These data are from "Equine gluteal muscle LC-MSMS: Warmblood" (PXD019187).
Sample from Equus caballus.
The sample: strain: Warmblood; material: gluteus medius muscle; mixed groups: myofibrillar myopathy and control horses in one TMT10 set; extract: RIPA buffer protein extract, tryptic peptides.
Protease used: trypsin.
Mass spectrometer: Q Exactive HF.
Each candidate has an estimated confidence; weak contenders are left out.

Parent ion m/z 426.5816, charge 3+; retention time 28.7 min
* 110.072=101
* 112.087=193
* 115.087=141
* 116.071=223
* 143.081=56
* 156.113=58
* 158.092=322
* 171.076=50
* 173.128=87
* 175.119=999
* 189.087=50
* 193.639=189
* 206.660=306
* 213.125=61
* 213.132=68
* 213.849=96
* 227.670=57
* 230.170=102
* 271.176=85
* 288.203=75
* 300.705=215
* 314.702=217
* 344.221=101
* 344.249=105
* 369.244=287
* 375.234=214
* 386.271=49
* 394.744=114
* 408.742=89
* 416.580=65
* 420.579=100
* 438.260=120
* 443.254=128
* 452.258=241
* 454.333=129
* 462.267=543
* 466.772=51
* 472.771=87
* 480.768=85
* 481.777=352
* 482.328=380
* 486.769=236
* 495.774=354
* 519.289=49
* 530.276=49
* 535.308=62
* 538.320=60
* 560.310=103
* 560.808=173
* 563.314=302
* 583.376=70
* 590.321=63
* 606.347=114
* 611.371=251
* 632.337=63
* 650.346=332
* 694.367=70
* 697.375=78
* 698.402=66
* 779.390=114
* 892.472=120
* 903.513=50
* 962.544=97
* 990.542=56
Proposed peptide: (+229.16)-RIESTSSLR (99%)
Modified residues: a TMT 6/10/11-plex tag on the N-terminus; Calculated mass: 1276.7302 Da; Share of listed intensity explained: 61%; Bond coverage: 8 of 8; Protein: Titin (TTN, A0A5F5PKC5); Protein's organism: Equus caballus; Stretches of unproven order: none
Interpreted peaks:
* 110.072=101 = ?
* 112.087=193 = Imm-R-NH3
* 115.087=141 = ?
* 116.071=223 = ?
* 143.081=56 = ?
* 156.113=58 = ?
* 158.092=322 = y1-NH3+
* 171.076=50 = int ST-H2O
* 173.128=87 = ?
* 175.119=999 = y1+
* 189.087=50 = int ST
* 193.639=189 = b1++
* 206.660=306 = ?
* 213.125=61 = ?
* 213.132=68 = ?
* 213.849=96 = ?
* 227.670=57 = ?
* 230.170=102 = tag ion
* 271.176=85 = y2-NH3+
* 288.203=75 = y2+
* 300.705=215 = ?
* 314.702=217 = b3++
* 344.221=101 = ?
* 344.249=105 = ?
* 369.244=287 = ?
* 375.234=214 = y3+
* 386.271=49 = b1+
* 394.744=114 = ?
* 408.742=89 = b5++
* 416.580=65 = ?
* 420.579=100 = precursor-H2O+++
* 438.260=120 = ?
* 443.254=128 = b6-H2O++
* 452.258=241 = b6++
* 454.333=129 = ?
* 462.267=543 = y4+
* 466.772=51 = ?
* 472.771=87 = ?
* 480.768=85 = ?
* 481.777=352 = ?
* 482.328=380 = b2-NH3+
* 486.769=236 = b7-H2O++
* 495.774=354 = b7++
* 519.289=49 = ?
* 530.276=49 = ?
* 535.308=62 = ?
* 538.320=60 = ?
* 560.310=103 = ?
* 560.808=173 = ?
* 563.314=302 = y5+
* 583.376=70 = ?
* 590.321=63 = ?
* 606.347=114 = ?
* 611.371=251 = b3-NH3+
* 632.337=63 = y6-H2O+
* 650.346=332 = y6+
* 694.367=70 = ?
* 697.375=78 = ?
* 698.402=66 = b4-NH3+
* 779.390=114 = y7+
* 892.472=120 = y8+
* 903.513=50 = b6+
* 962.544=97 = a7+
* 990.542=56 = b7+